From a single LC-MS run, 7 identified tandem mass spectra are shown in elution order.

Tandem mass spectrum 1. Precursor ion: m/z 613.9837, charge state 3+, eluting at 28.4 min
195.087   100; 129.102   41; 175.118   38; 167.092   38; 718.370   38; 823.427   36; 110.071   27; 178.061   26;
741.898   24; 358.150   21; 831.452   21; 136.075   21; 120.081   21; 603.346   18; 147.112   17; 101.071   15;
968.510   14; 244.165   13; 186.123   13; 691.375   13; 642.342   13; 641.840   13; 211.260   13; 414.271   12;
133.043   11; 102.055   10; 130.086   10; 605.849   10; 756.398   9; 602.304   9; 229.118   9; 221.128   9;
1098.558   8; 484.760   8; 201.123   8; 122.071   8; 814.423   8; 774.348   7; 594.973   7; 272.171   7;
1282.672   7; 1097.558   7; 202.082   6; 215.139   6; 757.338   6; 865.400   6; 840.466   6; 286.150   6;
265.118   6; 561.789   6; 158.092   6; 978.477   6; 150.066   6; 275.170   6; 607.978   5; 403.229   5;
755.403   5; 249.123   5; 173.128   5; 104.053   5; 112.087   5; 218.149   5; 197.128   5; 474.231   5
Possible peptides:
* GHYTVGKEHIDTVLDR (almost certain)
Chemical formula: C80H126N24O26 | Precursor mass error: +1.0 ppm | Matched intensity: 63% | Bonds covered: 12 of 15
Explained peaks:
195.087   100 = b2; 129.102   41 = n/a; 175.118   38 = y1; 167.092   38 = a2; 718.370   38 = y6; 823.427   36 = y14(2+); 110.071   27 = Imm-H; 178.061   26 = n/a;
741.898   24 = y13(2+); 358.150   21 = b3; 831.452   21 = y7; 136.075   21 = Imm-Y; 120.081   21 = n/a; 603.346   18 = y5; 147.112   17 = n/a; 101.071   15 = n/a;
968.510   14 = y8; 244.165   13 = n/a; 186.123   13 = int(GK); 691.375   13 = y12(2+); 642.342   13 = y11(2+) 13C; 641.840   13 = y11(2+); 211.260   13 = n/a; 414.271   12 = n/a;
133.043   11 = n/a; 102.055   10 = Imm-E; 130.086   10 = n/a; 605.849   10 = n/a; 756.398   9 = n/a; 602.304   9 = n/a; 229.118   9 = int(ID); 221.128   9 = n/a;
1098.558   8 = y9 13C; 484.760   8 = y8(2+); 201.123   8 = int(TV); 122.071   8 = n/a; 814.423   8 = y7-NH3; 774.348   7 = n/a; 594.973   7 = y15(3+); 272.171   7 = n/a;
1282.672   7 = y11; 1097.558   7 = y9; 202.082   6 = n/a; 215.139   6 = n/a; 757.338   6 = n/a; 865.400   6 = n/a; 840.466   6 = n/a; 286.150   6 = n/a;
265.118   6 = int(YT); 561.789   6 = b10(2+); 158.092   6 = y1-NH3; 978.477   6 = n/a; 150.066   6 = n/a; 275.170   6 = n/a; 607.978   5 = p-H2O(3+); 403.229   5 = y3;
755.403   5 = n/a; 249.123   5 = n/a; 173.128   5 = int(TV-CO); 104.053   5 = n/a; 112.087   5 = Imm-R-NH3; 218.149   5 = n/a; 197.128   5 = n/a; 474.231   5 = n/a

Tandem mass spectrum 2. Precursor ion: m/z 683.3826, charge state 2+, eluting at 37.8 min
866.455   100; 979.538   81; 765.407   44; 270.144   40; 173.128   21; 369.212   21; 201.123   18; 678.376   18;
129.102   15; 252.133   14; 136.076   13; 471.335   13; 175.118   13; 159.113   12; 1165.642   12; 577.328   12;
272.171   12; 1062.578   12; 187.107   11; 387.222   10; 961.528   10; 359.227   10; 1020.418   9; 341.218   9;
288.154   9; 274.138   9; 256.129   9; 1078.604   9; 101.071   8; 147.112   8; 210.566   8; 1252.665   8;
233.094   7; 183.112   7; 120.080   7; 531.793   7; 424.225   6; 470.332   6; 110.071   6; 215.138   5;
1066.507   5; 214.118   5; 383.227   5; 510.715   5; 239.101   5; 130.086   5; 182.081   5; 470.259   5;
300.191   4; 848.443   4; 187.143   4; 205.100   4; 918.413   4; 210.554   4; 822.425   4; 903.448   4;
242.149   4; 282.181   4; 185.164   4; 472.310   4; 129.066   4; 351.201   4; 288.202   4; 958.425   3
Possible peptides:
* LSSVLTSTTTVTR (almost certain)
Chemical formula: C57H104N16O22 | Precursor mass error: -0.3 ppm | Matched intensity: 67% | Bonds covered: 9 of 12
Explained peaks:
866.455   100 = y8; 979.538   81 = y9; 765.407   44 = y7; 270.144   40 = b3-H2O; 173.128   21 = a2; 369.212   21 = b4-H2O; 201.123   18 = b2; 678.376   18 = y6;
129.102   15 = n/a; 252.133   14 = n/a; 136.076   13 = n/a; 471.335   13 = n/a; 175.118   13 = y1; 159.113   12 = int(SV-CO); 1165.642   12 = y11; 577.328   12 = y5;
272.171   12 = n/a; 1062.578   12 = n/a; 187.107   11 = int(SV); 387.222   10 = b4; 961.528   10 = y9-H2O; 359.227   10 = a4; 1020.418   9 = n/a; 341.218   9 = n/a;
288.154   9 = b3; 274.138   9 = int(SSV); 256.129   9 = int(SSV-H2O); 1078.604   9 = y10; 101.071   8 = n/a; 147.112   8 = n/a; 210.566   8 = n/a; 1252.665   8 = y12;
233.094   7 = n/a; 183.112   7 = b2-H2O; 120.080   7 = n/a; 531.793   7 = n/a; 424.225   6 = n/a; 470.332   6 = n/a; 110.071   6 = n/a; 215.138   5 = int(LT);
1066.507   5 = n/a; 214.118   5 = n/a; 383.227   5 = n/a; 510.715   5 = n/a; 239.101   5 = n/a; 130.086   5 = n/a; 182.081   5 = n/a; 470.259   5 = n/a;
300.191   4 = int(SVL); 848.443   4 = y8-H2O; 187.143   4 = int(LT-CO); 205.100   4 = n/a; 918.413   4 = n/a; 210.554   4 = n/a; 822.425   4 = n/a; 903.448   4 = n/a;
242.149   4 = n/a; 282.181   4 = int(SVL-H2O); 185.164   4 = n/a; 472.310   4 = n/a; 129.066   4 = n/a; 351.201   4 = n/a; 288.202   4 = n/a; 958.425   3 = n/a

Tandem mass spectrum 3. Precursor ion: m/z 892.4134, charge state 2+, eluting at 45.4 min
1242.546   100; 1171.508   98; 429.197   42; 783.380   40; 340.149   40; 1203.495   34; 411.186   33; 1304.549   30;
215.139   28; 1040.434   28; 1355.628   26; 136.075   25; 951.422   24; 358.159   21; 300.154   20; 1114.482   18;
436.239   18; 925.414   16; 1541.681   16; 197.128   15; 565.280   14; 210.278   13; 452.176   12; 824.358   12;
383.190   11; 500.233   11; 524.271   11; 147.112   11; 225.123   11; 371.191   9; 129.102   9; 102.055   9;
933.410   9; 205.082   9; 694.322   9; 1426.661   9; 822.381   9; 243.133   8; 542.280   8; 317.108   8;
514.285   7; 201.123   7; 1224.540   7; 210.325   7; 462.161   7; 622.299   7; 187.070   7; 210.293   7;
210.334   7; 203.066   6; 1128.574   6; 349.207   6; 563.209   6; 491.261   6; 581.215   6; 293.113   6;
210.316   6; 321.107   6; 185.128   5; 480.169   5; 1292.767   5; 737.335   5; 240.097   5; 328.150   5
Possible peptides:
* EIDALAGYEQEESTTK (almost certain)
Chemical formula: C75H118N18O32 | Precursor mass error: -2.1 ppm | Matched intensity: 66% | Bonds covered: 13 of 15
Explained peaks:
1242.546   100 = y11; 1171.508   98 = y10; 429.197   42 = b4; 783.380   40 = n/a; 340.149   40 = b3-H2O; 1203.495   34 = n/a; 411.186   33 = b4-H2O; 1304.549   30 = n/a;
215.139   28 = a2; 1040.434   28 = n/a; 1355.628   26 = y12; 136.075   25 = Imm-Y; 951.422   24 = y8; 358.159   21 = b3; 300.154   20 = int(IDA); 1114.482   18 = y9;
436.239   18 = y4; 925.414   16 = n/a; 1541.681   16 = y14; 197.128   15 = n/a; 565.280   14 = y5; 210.278   13 = n/a; 452.176   12 = n/a; 824.358   12 = n/a;
383.190   11 = n/a; 500.233   11 = n/a; 524.271   11 = b5-H2O; 147.112   11 = y1; 225.123   11 = b2-H2O; 371.191   9 = int(DALA); 129.102   9 = y1-H2O; 102.055   9 = a1;
933.410   9 = y8-H2O; 205.082   9 = n/a; 694.322   9 = y6; 1426.661   9 = y13; 822.381   9 = y7; 243.133   8 = b2; 542.280   8 = b5; 317.108   8 = n/a;
514.285   7 = a5; 201.123   7 = n/a; 1224.540   7 = y11-H2O; 210.325   7 = n/a; 462.161   7 = n/a; 622.299   7 = n/a; 187.070   7 = int(DA); 210.293   7 = n/a;
210.334   7 = n/a; 203.066   6 = n/a; 1128.574   6 = n/a; 349.207   6 = y3; 563.209   6 = n/a; 491.261   6 = n/a; 581.215   6 = n/a; 293.113   6 = int(YE);
210.316   6 = n/a; 321.107   6 = n/a; 185.128   5 = int(AL); 480.169   5 = n/a; 1292.767   5 = n/a; 737.335   5 = n/a; 240.097   5 = n/a; 328.150   5 = n/a
Apparently also in the isolation window: SDGGYTYDTSDMC[Carbamidomethyl]ALK (2+), giving b2 203.066, b4 317.108, b5 480.169, y4 491.261, b6 581.215, y5 622.299, y7 824.358, y8 925.414, y9 1040.434, y10 1203.495, y11 1304.549

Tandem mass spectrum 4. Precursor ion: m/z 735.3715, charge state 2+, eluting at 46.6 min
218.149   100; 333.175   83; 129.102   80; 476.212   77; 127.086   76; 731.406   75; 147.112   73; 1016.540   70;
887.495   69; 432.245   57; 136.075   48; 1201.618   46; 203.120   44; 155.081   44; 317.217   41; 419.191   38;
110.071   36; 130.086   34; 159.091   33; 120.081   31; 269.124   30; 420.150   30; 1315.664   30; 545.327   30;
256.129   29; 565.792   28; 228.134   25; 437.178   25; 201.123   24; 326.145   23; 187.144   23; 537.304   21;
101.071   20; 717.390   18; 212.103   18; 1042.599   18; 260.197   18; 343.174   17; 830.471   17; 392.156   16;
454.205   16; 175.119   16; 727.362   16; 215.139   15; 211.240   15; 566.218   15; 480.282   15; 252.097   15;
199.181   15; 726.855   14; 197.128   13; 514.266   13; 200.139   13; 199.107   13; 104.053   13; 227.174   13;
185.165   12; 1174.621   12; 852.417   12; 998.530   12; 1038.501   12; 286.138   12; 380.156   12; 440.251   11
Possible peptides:
* GPNGQEGVWIVDAK (almost certain)
Chemical formula: C65H100N18O21 | Precursor mass error: -1.8 ppm | Matched intensity: 62% | Bonds covered: 12 of 13
Explained peaks:
218.149   100 = y2; 333.175   83 = y3; 129.102   80 = y1-H2O; 476.212   77 = n/a; 127.086   76 = a2; 731.406   75 = y6; 147.112   73 = y1; 1016.540   70 = y9;
887.495   69 = y8; 432.245   57 = y4; 136.075   48 = n/a; 1201.618   46 = y11; 203.120   44 = n/a; 155.081   44 = b2; 317.217   41 = n/a; 419.191   38 = n/a;
110.071   36 = n/a; 130.086   34 = y1-NH3; 159.091   33 = Imm-W; 120.081   31 = n/a; 269.124   30 = b3; 420.150   30 = n/a; 1315.664   30 = y12; 545.327   30 = y5;
256.129   29 = n/a; 565.792   28 = n/a; 228.134   25 = n/a; 437.178   25 = b5-NH3; 201.123   24 = y2-NH3; 326.145   23 = b4; 187.144   23 = n/a; 537.304   21 = n/a;
101.071   20 = Imm-Q; 717.390   18 = n/a; 212.103   18 = int(PN); 1042.599   18 = n/a; 260.197   18 = n/a; 343.174   17 = int(GVW); 830.471   17 = y7; 392.156   16 = n/a;
454.205   16 = b5; 175.119   16 = n/a; 727.362   16 = p-NH3(2+) 13C; 215.139   15 = n/a; 211.240   15 = n/a; 566.218   15 = b6-NH3; 480.282   15 = n/a; 252.097   15 = b3-NH3;
199.181   15 = n/a; 726.855   14 = p-NH3(2+); 197.128   13 = n/a; 514.266   13 = int(WIVD); 200.139   13 = y2-H2O; 199.107   13 = n/a; 104.053   13 = n/a; 227.174   13 = n/a;
185.165   12 = n/a; 1174.621   12 = n/a; 852.417   12 = n/a; 998.530   12 = y9-H2O; 1038.501   12 = b10; 286.138   12 = int(EGV); 380.156   12 = n/a; 440.251   11 = n/a

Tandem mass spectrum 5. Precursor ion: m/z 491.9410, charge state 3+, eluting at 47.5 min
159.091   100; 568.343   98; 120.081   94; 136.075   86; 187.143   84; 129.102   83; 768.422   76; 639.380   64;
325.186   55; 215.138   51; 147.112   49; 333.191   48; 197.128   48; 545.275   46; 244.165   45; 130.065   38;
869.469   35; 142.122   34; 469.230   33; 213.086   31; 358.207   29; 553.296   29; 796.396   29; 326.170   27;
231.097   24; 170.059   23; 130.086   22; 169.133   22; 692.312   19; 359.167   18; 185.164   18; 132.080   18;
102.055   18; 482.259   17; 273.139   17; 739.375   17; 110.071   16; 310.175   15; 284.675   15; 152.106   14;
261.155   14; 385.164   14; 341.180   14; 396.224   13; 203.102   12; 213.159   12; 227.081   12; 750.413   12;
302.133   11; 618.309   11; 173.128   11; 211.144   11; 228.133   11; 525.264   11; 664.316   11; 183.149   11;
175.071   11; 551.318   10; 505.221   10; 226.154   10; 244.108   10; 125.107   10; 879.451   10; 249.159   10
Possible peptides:
* FKKPDLSLPDWK (highly likely)
Chemical formula: C71H108N16O18 | Precursor mass error: -1.1 ppm | Matched intensity: 27% | Bonds covered: 3 of 11
Explained peaks:
159.091   100 = Imm-W; 568.343   98 = n/a; 120.081   94 = Imm-F; 136.075   86 = n/a; 187.143   84 = n/a; 129.102   83 = y1-H2O; 768.422   76 = n/a; 639.380   64 = n/a;
325.186   55 = n/a; 215.138   51 = n/a; 147.112   49 = y1; 333.191   48 = y2; 197.128   48 = n/a; 545.275   46 = y4; 244.165   45 = n/a; 130.065   38 = n/a;
869.469   35 = n/a; 142.122   34 = n/a; 469.230   33 = n/a; 213.086   31 = n/a; 358.207   29 = n/a; 553.296   29 = n/a; 796.396   29 = n/a; 326.170   27 = int(PDL);
231.097   24 = n/a; 170.059   23 = n/a; 130.086   22 = y1-NH3; 169.133   22 = n/a; 692.312   19 = n/a; 359.167   18 = n/a; 185.164   18 = n/a; 132.080   18 = n/a;
102.055   18 = n/a; 482.259   17 = n/a; 273.139   17 = y4(2+); 739.375   17 = n/a; 110.071   16 = n/a; 310.175   15 = n/a; 284.675   15 = n/a; 152.106   14 = n/a;
261.155   14 = n/a; 385.164   14 = n/a; 341.180   14 = int(KPD); 396.224   13 = n/a; 203.102   12 = n/a; 213.159   12 = n/a; 227.081   12 = n/a; 750.413   12 = n/a;
302.133   11 = n/a; 618.309   11 = n/a; 173.128   11 = n/a; 211.144   11 = n/a; 228.133   11 = n/a; 525.264   11 = n/a; 664.316   11 = n/a; 183.149   11 = n/a;
175.071   11 = n/a; 551.318   10 = n/a; 505.221   10 = n/a; 226.154   10 = n/a; 244.108   10 = n/a; 125.107   10 = n/a; 879.451   10 = n/a; 249.159   10 = n/a

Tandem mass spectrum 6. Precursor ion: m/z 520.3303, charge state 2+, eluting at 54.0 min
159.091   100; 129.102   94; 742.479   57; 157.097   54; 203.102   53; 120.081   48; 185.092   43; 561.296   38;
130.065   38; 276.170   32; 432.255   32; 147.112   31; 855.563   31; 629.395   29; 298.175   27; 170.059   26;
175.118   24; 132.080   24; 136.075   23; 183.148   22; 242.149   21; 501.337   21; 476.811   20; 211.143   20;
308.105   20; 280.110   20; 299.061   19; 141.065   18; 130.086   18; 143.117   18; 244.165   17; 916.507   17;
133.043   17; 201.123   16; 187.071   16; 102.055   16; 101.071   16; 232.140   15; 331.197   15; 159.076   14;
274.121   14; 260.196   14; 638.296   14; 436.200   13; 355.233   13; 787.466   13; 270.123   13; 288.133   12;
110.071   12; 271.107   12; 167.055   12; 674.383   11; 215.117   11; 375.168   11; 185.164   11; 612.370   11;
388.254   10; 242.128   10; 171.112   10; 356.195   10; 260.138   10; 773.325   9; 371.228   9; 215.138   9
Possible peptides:
* SPLLQLQLK (almost certain)
Chemical formula: C48H86N12O13 | Precursor mass error: +2.2 ppm | Matched intensity: 34% | Bonds covered: 8 of 8
Explained peaks:
159.091   100 = n/a; 129.102   94 = y1-H2O; 742.479   57 = y6; 157.097   54 = a2; 203.102   53 = n/a; 120.081   48 = n/a; 185.092   43 = b2; 561.296   38 = n/a;
130.065   38 = n/a; 276.170   32 = n/a; 432.255   32 = n/a; 147.112   31 = y1; 855.563   31 = y7; 629.395   29 = y5; 298.175   27 = b3; 170.059   26 = n/a;
175.118   24 = n/a; 132.080   24 = n/a; 136.075   23 = n/a; 183.148   22 = n/a; 242.149   21 = n/a; 501.337   21 = y4; 476.811   20 = y8(2+); 211.143   20 = n/a;
308.105   20 = n/a; 280.110   20 = n/a; 299.061   19 = n/a; 141.065   18 = n/a; 130.086   18 = y1-NH3; 143.117   18 = n/a; 244.165   17 = n/a; 916.507   17 = n/a;
133.043   17 = n/a; 201.123   16 = n/a; 187.071   16 = n/a; 102.055   16 = n/a; 101.071   16 = Imm-Q; 232.140   15 = n/a; 331.197   15 = n/a; 159.076   14 = n/a;
274.121   14 = n/a; 260.196   14 = y2; 638.296   14 = n/a; 436.200   13 = n/a; 355.233   13 = int(LLQ); 787.466   13 = n/a; 270.123   13 = n/a; 288.133   12 = n/a;
110.071   12 = n/a; 271.107   12 = n/a; 167.055   12 = n/a; 674.383   11 = n/a; 215.117   11 = n/a; 375.168   11 = n/a; 185.164   11 = n/a; 612.370   11 = y5-NH3;
388.254   10 = y3; 242.128   10 = n/a; 171.112   10 = n/a; 356.195   10 = n/a; 260.138   10 = n/a; 773.325   9 = n/a; 371.228   9 = y3-NH3; 215.138   9 = n/a

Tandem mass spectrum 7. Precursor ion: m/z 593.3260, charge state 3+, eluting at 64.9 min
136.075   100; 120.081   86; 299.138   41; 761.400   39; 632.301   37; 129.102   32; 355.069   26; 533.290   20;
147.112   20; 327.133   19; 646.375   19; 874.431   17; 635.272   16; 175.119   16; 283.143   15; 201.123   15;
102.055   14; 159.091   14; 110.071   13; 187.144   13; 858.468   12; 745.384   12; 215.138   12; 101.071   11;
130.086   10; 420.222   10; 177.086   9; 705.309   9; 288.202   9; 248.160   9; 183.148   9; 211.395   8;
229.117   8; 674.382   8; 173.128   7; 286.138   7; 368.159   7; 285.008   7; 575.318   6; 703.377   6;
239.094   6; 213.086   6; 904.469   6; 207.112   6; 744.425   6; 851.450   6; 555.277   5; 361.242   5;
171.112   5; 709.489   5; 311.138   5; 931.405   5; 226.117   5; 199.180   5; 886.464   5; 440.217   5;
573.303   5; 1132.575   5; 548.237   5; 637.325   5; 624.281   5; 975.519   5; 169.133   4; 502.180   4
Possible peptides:
* IDKFAVETLDIGDLTK (almost certain)
Chemical formula: C80H132N18O27 | Precursor mass error: +2.9 ppm | Matched intensity: 37% | Bonds covered: 11 of 15
Explained peaks:
136.075   100 = n/a; 120.081   86 = Imm-F; 299.138   41 = n/a; 761.400   39 = y7; 632.301   37 = n/a; 129.102   32 = y1-H2O; 355.069   26 = n/a; 533.290   20 = y5;
147.112   20 = y1; 327.133   19 = n/a; 646.375   19 = y6; 874.431   17 = n/a; 635.272   16 = n/a; 175.119   16 = n/a; 283.143   15 = n/a; 201.123   15 = a2;
102.055   14 = Imm-E; 159.091   14 = n/a; 110.071   13 = n/a; 187.144   13 = n/a; 858.468   12 = n/a; 745.384   12 = n/a; 215.138   12 = n/a; 101.071   11 = n/a;
130.086   10 = y1-NH3; 420.222   10 = n/a; 177.086   9 = n/a; 705.309   9 = n/a; 288.202   9 = n/a; 248.160   9 = y2; 183.148   9 = n/a; 211.395   8 = n/a;
229.117   8 = b2; 674.382   8 = b6; 173.128   7 = n/a; 286.138   7 = int(DIG); 368.159   7 = n/a; 285.008   7 = n/a; 575.318   6 = b5; 703.377   6 = n/a;
239.094   6 = n/a; 213.086   6 = n/a; 904.469   6 = b8; 207.112   6 = n/a; 744.425   6 = n/a; 851.450   6 = n/a; 555.277   5 = n/a; 361.242   5 = y3;
171.112   5 = n/a; 709.489   5 = n/a; 311.138   5 = n/a; 931.405   5 = n/a; 226.117   5 = n/a; 199.180   5 = n/a; 886.464   5 = b8-H2O; 440.217   5 = n/a;
573.303   5 = n/a; 1132.575   5 = b10; 548.237   5 = n/a; 637.325   5 = n/a; 624.281   5 = n/a; 975.519   5 = y9; 169.133   4 = n/a; 502.180   4 = n/a
Apparently also in the isolation window: YYLLPDWSK (2+), giving b2 327.133, y3 420.222, b3 440.217, y5 632.301, y6 745.384, y7 858.468

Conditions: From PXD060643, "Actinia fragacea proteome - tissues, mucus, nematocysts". The biological material was derived from Actinia fragacea. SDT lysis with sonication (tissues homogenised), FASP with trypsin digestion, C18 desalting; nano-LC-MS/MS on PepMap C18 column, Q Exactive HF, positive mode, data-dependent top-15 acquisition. Digestion of the proteins employed trypsin. What were the spectra measured on? Q Exactive HF.